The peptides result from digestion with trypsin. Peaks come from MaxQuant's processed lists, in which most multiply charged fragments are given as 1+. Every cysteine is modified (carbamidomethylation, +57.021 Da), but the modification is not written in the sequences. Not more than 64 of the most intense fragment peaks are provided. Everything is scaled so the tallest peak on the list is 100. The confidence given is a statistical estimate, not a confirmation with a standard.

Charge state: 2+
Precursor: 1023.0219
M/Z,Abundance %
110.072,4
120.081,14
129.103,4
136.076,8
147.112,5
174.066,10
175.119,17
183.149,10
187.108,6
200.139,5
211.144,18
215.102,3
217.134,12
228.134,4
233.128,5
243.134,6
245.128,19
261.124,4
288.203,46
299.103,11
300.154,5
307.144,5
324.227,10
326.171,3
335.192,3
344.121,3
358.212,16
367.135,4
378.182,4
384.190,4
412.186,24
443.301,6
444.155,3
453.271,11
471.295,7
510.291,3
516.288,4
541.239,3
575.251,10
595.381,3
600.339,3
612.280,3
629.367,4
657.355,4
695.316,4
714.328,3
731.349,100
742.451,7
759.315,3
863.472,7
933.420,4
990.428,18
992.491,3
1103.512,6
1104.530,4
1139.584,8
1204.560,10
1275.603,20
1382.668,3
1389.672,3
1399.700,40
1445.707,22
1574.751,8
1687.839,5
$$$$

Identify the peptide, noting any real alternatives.
#1 FPLLEGLATLGSDPACDIR (confidence 0.99)

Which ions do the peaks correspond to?
120.081 imm. F, 175.119 y1, 183.149 internal PL-CO, 211.144 internal PL, 217.134 a2, 243.134 internal LE, 245.128 b2, 288.203 y2, 300.154 internal LEG, 324.227 internal PLL, 358.212 b3, 443.301 a4, 444.155 internal DPAC, 453.271 internal PLLE, 471.295 b4, 510.291 internal PLLEG, 600.339 b5, 629.367 a6, 657.355 b6, 714.328 y6-NH3, 731.349 y6, 990.428 y9, 1103.512 y10, 1204.560 y11, 1275.603 y12, 1445.707 y14, 1574.751 y15, 1687.839 y16

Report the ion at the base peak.
It is y6 at m/z 731.349: the last 6 residues (PACDIR), charge 1+.

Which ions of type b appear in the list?
b2, b3, b4, b5 and b6.